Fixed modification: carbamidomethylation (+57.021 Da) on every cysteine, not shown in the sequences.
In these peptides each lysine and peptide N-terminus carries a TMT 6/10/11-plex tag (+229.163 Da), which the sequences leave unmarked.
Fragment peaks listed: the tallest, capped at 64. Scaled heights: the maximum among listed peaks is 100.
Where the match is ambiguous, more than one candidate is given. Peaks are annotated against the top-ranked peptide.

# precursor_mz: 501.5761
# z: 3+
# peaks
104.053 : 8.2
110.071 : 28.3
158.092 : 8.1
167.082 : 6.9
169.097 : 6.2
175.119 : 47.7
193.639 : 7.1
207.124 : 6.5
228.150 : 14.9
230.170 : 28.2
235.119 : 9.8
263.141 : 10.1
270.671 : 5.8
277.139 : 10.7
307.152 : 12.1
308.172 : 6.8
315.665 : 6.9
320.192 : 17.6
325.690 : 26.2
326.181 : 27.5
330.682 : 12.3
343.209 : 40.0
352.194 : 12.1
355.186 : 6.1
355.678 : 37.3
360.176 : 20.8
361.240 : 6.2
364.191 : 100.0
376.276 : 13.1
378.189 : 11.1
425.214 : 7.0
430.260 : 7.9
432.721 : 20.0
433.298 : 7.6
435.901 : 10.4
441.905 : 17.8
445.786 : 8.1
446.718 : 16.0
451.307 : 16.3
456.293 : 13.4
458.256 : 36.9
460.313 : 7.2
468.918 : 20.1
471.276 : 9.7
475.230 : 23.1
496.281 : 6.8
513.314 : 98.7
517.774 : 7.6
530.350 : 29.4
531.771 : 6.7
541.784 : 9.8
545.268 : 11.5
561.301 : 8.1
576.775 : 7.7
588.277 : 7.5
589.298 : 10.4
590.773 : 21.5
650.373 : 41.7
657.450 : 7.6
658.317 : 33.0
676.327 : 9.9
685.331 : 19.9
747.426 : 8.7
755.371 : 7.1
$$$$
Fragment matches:
* 104.05 = Imm-M
* 110.07 = Imm-H
* 158.09 = y1-NH3+
* 169.10 = PA internal
* 175.12 = y1+
* 207.12 = PH-CO internal
* 230.17 = whole tag
* 235.12 = PH internal
* 308.17 = HGI internal
* 325.69 = y6++
* 326.18 = y3-NH3+
* 343.21 = y3+
* 430.26 = a2+
* 446.72 = b6-H3PO4++
* 456.29 = y4+
* 458.26 = b2+
* 468.92 = precursor-H3PO4+++
* 475.23 = b7-H3PO4++
* 513.31 = y5+
* 531.77 = b8-H3PO4++
* 561.30 = a3+
* 589.30 = b3+
* 650.37 = y6+
* 658.32 = b4-H3PO4+
* 747.43 = y7+
* 755.37 = b5-H3PO4+
ID: NNMS(ph)PHGIPAR, very strong
PTMs: phosphorylation on S4
Chemical formula: C57[13C]4H101N19[15N]O20PS
Precursor mass error: +0.1 ppm
Matched intensity: 51%
Cleavages seen: 8 of 10
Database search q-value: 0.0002
Protein: Metastasis-associated protein MTA1 (Mta1, Q62599)
Position in protein: 446-456
Organism: Rattus norvegicus
Observed mass: 1501.706 Da

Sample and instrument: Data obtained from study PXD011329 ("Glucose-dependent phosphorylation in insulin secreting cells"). The specimen is from Rattus norvegicus. The sample: strain: INS-1E; material: cell lysate; medium: Krebs-Ringer bicarbonate HEPES buffer; extract: TiO2 phosphopeptide-enriched; multiplexed conditions: high glucose 16.7 mM and low glucose 2.5 mM at 5, 30 and 60 min. Digest: trypsin. Acquired on LTQ Orbitrap Elite.